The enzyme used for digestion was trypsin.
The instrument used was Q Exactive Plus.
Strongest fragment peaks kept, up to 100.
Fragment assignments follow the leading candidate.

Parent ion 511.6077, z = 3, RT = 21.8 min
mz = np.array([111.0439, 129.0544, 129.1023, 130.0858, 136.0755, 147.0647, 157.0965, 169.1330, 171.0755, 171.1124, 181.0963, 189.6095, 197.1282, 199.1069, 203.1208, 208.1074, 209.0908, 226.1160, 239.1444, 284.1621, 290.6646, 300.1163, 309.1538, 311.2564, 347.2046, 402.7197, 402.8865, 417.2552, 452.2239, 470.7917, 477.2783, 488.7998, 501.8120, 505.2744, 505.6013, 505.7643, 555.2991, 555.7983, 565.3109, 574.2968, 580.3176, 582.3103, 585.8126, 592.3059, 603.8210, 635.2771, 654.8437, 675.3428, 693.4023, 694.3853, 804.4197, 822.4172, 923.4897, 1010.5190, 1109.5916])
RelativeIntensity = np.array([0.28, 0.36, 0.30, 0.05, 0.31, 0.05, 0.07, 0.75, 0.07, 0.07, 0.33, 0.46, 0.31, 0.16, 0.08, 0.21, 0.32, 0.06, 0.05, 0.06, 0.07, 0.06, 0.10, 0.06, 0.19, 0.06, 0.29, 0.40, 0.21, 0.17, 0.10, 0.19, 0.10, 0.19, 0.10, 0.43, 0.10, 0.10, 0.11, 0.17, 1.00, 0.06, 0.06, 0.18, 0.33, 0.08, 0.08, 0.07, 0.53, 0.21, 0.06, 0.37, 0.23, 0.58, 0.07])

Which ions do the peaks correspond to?
y(3) +NRK (417.2552); y(4) +Y (580.3176); y(4)^2 (290.6646); y(5) +L (693.4023); y(5)^2 (347.2046); y(7) +TE (923.4897); y(8) +S (1010.5190); y(8)^2 (505.7643); y(9) +V (1109.5916); y(9)^2 (555.2991); y(10)^2 +P (603.8210); y(10)^3 (402.8865); b(2) +QP (226.1160); y(1)-18 (129.1023); y(1)-17 (130.0858); y(6)-18^2 (402.7197); b(2)-18 (208.1074); b(2)-17 (209.0908); b(3)-18 (309.1538); b(5)-18 (505.2744); b(6)-18 (592.3059); p-18^3 (505.6013); PV-28 internal (169.1330); PT-28 internal (171.1124); PT-18 internal (181.0963); PV internal (197.1282); PT internal (199.1069); Imm-Y (136.0755); y(9)^2 M+1 (555.7983)

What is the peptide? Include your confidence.
QPTPVSTELYNRK
Est. probability: 99%
Alternative assignments: none close